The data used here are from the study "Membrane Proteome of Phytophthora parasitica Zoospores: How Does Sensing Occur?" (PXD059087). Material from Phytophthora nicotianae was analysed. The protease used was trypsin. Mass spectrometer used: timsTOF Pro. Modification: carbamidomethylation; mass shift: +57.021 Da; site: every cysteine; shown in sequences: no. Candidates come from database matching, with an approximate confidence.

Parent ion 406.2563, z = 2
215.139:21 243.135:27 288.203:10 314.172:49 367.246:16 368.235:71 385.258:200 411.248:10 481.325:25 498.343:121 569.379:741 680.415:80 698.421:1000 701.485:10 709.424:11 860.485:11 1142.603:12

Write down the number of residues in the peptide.
Its length is 7 residues.

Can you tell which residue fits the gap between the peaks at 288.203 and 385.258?
The residue matching the gap of 97.055 is proline (P), residue mass 97.053.

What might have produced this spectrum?
1) IQ(+0.98)AIPLR (0.99)

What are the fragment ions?
288.203: y_2
385.258: y_3
498.343: y_4
569.379: y_5
698.421: y_6
243.135: b_2
314.172: b_3
367.246: y_3-H2O
368.235: y_3-NH3
215.139: a_2

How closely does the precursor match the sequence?
The deviation from the calculated m/z of 406.2554 is +2.1 ppm.

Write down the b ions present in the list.
b2 and b3.